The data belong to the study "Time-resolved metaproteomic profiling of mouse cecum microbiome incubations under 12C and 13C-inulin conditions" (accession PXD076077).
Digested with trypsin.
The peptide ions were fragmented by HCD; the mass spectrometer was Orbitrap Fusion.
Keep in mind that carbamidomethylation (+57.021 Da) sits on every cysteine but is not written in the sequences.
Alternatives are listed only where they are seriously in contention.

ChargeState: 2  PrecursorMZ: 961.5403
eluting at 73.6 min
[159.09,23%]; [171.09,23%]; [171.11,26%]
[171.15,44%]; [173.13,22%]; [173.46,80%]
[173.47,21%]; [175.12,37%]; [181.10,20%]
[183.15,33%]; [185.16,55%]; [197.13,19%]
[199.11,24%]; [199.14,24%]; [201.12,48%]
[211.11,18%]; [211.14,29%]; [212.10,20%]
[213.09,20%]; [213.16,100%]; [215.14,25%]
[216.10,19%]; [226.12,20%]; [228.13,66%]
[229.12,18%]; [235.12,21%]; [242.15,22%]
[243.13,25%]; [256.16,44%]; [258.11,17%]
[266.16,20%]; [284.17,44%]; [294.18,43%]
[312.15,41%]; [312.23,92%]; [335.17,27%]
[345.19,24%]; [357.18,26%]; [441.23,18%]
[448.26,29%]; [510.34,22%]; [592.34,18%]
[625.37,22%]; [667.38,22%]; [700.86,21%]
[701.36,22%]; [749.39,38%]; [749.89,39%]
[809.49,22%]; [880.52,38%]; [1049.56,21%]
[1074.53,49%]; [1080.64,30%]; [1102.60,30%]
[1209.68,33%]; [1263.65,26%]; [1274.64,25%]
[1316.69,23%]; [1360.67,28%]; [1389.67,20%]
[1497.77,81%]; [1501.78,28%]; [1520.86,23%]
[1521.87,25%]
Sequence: LVVLPHDVTENIGQLFK
Probability: 75%
Not ruled out: LVVLPHDVTENLGQLFK (prob. 25%)
These differ only by I and L, which have the same mass.
Fragment matches, taking the likeliest candidate:
m/z 294.18: y2 +FK
m/z 592.34: y5 +GQL
m/z 1049.56: y9
m/z 1263.65: y11 +DV
m/z 700.86: y12(2+) +H
m/z 1497.77: y13 +P
m/z 749.39: y13(2+)
m/z 213.16: b2 +LV
m/z 312.23: b3 +V
m/z 185.16: a2
m/z 357.18: internal-ENI
m/z 701.36: y12(2+) 13C
m/z 749.89: y13(2+) 13C
Likely co-fragmented peptide: VVGAGFDSLSNYYVLGMK [z=2] - b2 199.14, b3 256.16, y3 335.17, y4 448.26, y9 1074.53, y11 1274.64, y12 1389.67